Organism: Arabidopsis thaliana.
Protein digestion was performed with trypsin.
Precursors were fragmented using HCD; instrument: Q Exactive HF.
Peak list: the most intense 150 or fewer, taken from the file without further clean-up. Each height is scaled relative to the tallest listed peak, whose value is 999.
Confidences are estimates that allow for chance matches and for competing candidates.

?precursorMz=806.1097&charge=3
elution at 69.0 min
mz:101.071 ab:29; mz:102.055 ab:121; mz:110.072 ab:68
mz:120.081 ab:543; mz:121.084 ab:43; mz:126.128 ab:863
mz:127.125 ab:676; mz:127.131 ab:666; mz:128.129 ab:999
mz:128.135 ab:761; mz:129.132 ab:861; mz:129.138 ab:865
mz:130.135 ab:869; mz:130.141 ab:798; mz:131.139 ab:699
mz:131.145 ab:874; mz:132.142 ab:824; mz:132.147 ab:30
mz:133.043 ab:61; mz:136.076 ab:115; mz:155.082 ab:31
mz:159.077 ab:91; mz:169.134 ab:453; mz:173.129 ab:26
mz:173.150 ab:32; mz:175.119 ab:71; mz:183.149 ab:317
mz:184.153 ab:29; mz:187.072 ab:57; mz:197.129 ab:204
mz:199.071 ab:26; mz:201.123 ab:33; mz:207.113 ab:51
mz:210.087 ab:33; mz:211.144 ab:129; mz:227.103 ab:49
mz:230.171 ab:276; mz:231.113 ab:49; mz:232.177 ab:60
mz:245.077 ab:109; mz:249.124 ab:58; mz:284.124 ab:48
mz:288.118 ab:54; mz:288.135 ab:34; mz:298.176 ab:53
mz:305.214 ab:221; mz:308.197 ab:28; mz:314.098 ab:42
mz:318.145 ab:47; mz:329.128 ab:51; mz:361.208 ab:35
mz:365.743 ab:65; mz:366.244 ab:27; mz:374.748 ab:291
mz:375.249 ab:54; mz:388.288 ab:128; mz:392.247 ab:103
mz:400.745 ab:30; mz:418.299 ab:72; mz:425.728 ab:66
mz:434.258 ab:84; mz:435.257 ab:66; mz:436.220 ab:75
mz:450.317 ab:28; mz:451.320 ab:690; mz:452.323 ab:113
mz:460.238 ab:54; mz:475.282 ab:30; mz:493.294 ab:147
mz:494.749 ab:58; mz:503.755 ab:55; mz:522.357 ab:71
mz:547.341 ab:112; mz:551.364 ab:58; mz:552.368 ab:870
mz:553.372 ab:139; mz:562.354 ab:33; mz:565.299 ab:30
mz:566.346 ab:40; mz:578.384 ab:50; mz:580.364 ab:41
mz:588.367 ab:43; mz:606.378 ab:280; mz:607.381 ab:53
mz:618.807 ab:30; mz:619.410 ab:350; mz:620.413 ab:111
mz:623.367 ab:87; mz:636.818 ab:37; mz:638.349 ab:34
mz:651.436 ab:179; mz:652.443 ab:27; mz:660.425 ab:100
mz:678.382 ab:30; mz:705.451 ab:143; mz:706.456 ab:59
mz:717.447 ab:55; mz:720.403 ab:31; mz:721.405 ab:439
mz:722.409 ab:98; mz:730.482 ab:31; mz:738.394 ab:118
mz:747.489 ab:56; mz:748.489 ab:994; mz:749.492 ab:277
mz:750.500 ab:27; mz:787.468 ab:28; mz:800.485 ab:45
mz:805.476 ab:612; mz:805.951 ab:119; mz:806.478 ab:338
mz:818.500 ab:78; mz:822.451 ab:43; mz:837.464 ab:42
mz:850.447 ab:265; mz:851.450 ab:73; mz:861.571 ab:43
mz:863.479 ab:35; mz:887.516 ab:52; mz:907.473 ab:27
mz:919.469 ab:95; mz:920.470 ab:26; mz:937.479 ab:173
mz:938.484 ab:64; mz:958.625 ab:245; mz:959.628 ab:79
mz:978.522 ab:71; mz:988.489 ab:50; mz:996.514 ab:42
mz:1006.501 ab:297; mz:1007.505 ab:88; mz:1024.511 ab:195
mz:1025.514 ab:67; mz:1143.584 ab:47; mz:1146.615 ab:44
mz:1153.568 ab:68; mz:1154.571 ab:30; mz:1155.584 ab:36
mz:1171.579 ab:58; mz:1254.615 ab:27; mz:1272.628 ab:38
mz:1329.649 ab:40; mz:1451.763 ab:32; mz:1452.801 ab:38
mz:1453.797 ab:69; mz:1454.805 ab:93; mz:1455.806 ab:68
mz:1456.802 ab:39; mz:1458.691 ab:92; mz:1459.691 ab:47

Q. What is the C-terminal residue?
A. Lysine, written K.

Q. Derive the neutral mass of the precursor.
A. With 1.00728 as the proton mass, (m/z − 1.00728) × 3 = 2415.307 Da.

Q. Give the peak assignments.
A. {"451.320": "y1+", "552.368": "y2+", "651.436": "y3+", "748.489": "y4+", "374.748": "y4++", "861.571": "y5+", "958.625": "y6+", "623.367": "y9++", "392.247": "b1+", "493.294": "b2+", "606.378": "b3+", "721.405": "b4+", "850.447": "b5+", "937.479": "b6+", "1024.511": "b7+", "1171.579": "b8+", "1272.628": "b9+", "1329.649": "b10+", "1458.691": "b11+", "730.482": "y4-H2O+", "365.743": "y4-H2O++", "475.282": "b2-H2O+", "588.367": "b3-H2O+", "919.469": "b6-H2O+", "1006.501": "b7-H2O+", "1153.568": "b8-H2O+", "1254.615": "b9-H2O+", "578.384": "a3+", "822.451": "a5+", "996.514": "a7+", "1143.584": "a8+", "159.077": "internal TG", "169.134": "internal PV-CO", "173.129": "internal VT-CO", "183.149": "internal PL-CO", "187.072": "internal GE", "197.129": "internal PV", "201.123": "internal VT", "211.144": "internal PL", "227.103": "internal EP", "231.113": "internal FT-H2O", "245.077": "internal DE", "249.124": "internal FT", "284.124": "internal GEP", "288.118": "internal TGE", "298.176": "internal PVT", "308.197": "internal PLP", "102.055": "imm(E)", "120.081": "imm(F)", "305.214": "cleaved tag", "126.128": "tag reporter", "127.125": "tag reporter", "127.131": "tag reporter", "128.129": "tag reporter", "128.135": "tag reporter", "129.132": "tag reporter", "129.138": "tag reporter", "130.135": "tag reporter", "130.141": "tag reporter", "131.139": "tag reporter", "131.145": "tag reporter", "132.142": "tag reporter", "132.147": "tag reporter", "121.084": "imm(F) iso1", "184.153": "internal PL-CO iso1", "366.244": "y4-H2O++ iso1", "375.249": "y4++ iso1", "452.323": "y1+ iso1", "553.372": "y2+ iso1", "607.381": "b3+ iso1", "652.443": "y3+ iso1", "722.409": "b4+ iso1", "749.492": "y4+ iso1", "750.500": "y4+ iso2", "851.450": "b5+ iso1", "920.470": "b6-H2O+ iso1", "938.484": "b6+ iso1", "959.628": "y6+ iso1", "1007.505": "b7-H2O+ iso1", "1025.514": "b7+ iso1", "1154.571": "b8-H2O+ iso1", "1155.584": "b8-H2O+ iso2", "1459.691": "b11+ iso1"}

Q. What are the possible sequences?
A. (+304.21)-STIDESSFTGEPLPVTK(+304.21)
ID confidence: confident, 99%
Other contenders: none

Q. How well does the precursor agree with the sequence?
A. Error +1.8 ppm vs. calculated m/z 806.1083.